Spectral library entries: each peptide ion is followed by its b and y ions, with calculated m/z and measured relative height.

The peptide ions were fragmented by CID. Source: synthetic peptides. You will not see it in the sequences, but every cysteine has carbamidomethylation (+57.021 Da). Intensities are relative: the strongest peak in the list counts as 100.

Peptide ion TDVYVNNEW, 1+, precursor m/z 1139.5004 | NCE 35
448.183 <2> [y3]
479.214 <10> [b4]
562.226 <19> [y4]
578.282 <14> [b5]
661.294 <16> [y5]
692.325 <14> [b6]
806.368 <19> [b7]
824.357 <26> [y6]
923.426 <9> [y7]
935.411 <100> [b8]
1038.453 <2> [y8]

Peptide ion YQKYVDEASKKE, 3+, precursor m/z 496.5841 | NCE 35
148.060 <2> [y1]
246.145 <2> [y4++]
276.155 <8> [y2]
281.663 <9> [y5++]
292.129 <14> [b2]
341.682 <1> [b5++]
346.185 <17> [y6++]
399.195 <6> [b6++]
403.698 <9> [y7++]
404.250 <7> [y3]
420.224 <2> [b3]
453.232 <15> [y8++]
463.716 <5> [b7++]
491.282 <7> [y4]
534.764 <22> [y9++]
562.320 <13> [y5]
583.287 <4> [b4]
598.812 <100> [y10++]
606.798 <2> [b10++]
662.841 <12> [y11++]
670.846 <10> [b11++]
682.356 <5> [b5]
691.362 <8> [y6]
797.383 <12> [b6]
806.389 <5> [y7]
926.425 <3> [b7]

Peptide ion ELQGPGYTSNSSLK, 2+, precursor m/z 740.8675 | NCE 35
243.134 <1> [b2]
260.197 <2> [y2]
347.229 <5> [y3]
371.193 <9> [b3]
428.214 <5> [b4]
434.261 <9> [y4]
527.264 <25> [y10++]
548.304 <10> [y5]
555.775 <38> [y11++]
582.288 <4> [b6]
619.804 <97> [y12++]
635.336 <26> [y6]
676.346 <4> [y13++]
736.384 <14> [y7]
846.399 <3> [b8]
899.447 <17> [y8]
956.468 <7> [y9]
1047.474 <2> [b10]
1053.521 <67> [y10]
1110.543 <100> [y11]
1134.506 <2> [b11]
1221.538 <3> [b12]
1238.601 <4> [y12]
1334.622 <4> [b13]

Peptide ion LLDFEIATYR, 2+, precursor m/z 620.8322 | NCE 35
227.175 <16> [b2]
338.182 <16> [y2]
342.202 <16> [b3]
376.701 <3> [y6++]
439.230 <40> [y3]
489.271 <9> [b4]
507.748 <7> [y8++]
510.267 <56> [y4]
564.290 <13> [y9++]
731.397 <29> [b6]
752.394 <36> [y6]
802.435 <21> [b7]
899.462 <24> [y7]
903.482 <8> [b8]
1014.489 <100> [y8]
1066.546 <3> [b9]
1127.573 <3> [y9]

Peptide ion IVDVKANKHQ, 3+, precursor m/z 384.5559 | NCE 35
213.160 <7> [b2]
328.187 <1> [b3]
363.206 <4> [y6++]
370.719 <1> [b7++]
412.741 <7> [y7++]
470.254 <100> [y8++]
503.296 <5> [b9++]
519.788 <21> [y9++]

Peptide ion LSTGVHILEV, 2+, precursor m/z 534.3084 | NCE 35
201.123 <15> [b2]
247.129 <20> [y2]
302.171 <1> [b3]
354.706 <1> [b7++]
359.193 <1> [b4]
360.213 <10> [y3]
411.248 <4> [b8++]
434.250 <18> [y8++]
458.261 <98> [b5]
473.297 <6> [y4]
475.769 <100> [b9++]
477.766 <3> [y9++]
595.320 <10> [b6]
610.356 <29> [y5]
708.404 <20> [b7]
709.424 <12> [y6]
766.446 <17> [y7]
821.488 <89> [b8]
867.493 <57> [y8]
950.531 <67> [b9]
954.525 <12> [y9]

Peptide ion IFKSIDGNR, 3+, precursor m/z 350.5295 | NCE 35
175.119 <1> [y1]
231.109 <2> [y4++]
261.160 <4> [b2]
346.183 <2> [y3]
395.214 <36> [y7++]
461.210 <6> [y4]
468.749 <100> [y8++]
661.326 <4> [y6]

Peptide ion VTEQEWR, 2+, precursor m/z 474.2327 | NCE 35
175.119 <10> [y1]
201.123 <25> [b2]
330.166 <2> [b3]
361.198 <32> [y2]
374.175 <13> [y5++]
424.698 <17> [y6++]
458.225 <8> [b4]
490.241 <20> [y3]
587.267 <12> [b5]
618.299 <33> [y4]
747.342 <100> [y5]
773.346 <6> [b6]
848.390 <22> [y6]